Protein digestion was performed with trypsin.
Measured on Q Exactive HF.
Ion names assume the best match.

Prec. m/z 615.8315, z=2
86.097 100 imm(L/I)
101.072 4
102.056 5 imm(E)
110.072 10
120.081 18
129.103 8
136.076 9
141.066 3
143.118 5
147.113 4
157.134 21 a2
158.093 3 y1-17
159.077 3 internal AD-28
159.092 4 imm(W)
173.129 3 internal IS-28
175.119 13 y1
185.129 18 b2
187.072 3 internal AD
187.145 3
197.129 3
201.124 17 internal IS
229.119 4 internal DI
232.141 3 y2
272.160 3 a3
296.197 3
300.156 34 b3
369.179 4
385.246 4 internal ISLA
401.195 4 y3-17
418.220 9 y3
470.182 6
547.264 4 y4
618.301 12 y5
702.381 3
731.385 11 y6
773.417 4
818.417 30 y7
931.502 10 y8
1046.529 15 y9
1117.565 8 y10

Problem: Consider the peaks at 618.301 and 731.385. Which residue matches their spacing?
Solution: Observed difference: 113.084. Matching residue: leucine or isoleucine (L/I). Residue mass: 113.084.

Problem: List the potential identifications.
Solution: IADISLAEWGR [secure]

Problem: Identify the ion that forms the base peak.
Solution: Ion imm(L/I) is the peak at m/z 86.097: the immonium ion of leucine or isoleucine.

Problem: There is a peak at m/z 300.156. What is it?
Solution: m/z 300.156 is due to b3, that is, the first 3 residues (IAD), charge 1+.

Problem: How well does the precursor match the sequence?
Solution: By calculation the m/z is 615.8275, which means an error of +6.5 ppm.

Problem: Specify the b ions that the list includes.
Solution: b2 and b3.